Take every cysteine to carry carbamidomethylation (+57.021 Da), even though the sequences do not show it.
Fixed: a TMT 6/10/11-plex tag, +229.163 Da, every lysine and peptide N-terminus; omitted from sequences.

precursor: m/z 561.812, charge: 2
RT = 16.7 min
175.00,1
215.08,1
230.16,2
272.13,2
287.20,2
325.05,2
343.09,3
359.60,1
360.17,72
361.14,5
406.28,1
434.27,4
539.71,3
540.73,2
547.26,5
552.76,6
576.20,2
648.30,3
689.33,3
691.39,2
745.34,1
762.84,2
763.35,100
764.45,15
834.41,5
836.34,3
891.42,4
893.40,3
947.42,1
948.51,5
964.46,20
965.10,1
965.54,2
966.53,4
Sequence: GFITDAGGR
ID confidence: very high
Also possible: none close
Mods: only the fixed ones | Theoretical neutral mass: 1121.6032 Da | Backbone bonds with an ion: 8 of 8 | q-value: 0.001 | Organism: Escherichia coli | Observed mass: 1121.609 Da | Termini: one end was not made by the enzyme | Order not shown by the fragments: none
Peak identities: 343.09 y4-NH3; 360.17 y4; 361.14 y4 isotope; 434.27 b2; 547.26 b3; 552.76 parent-H2O 2+; 648.30 b4; 689.33 y7; 745.34 b5-H2O; 763.35 b5; 764.45 b5 isotope; 834.41 b6; 836.34 y8; 891.42 b7; 948.51 b8

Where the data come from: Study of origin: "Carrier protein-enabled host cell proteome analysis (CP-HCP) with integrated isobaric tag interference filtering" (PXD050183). Source species: Escherichia coli. Sample details: strain: DH5-alpha; material: cell lysate digest; medium: LB broth. The digestion used trypsin. Mass spectrometer Orbitrap Fusion, fragmentation CID. Fragment m/z values are accurate only to about 0.5.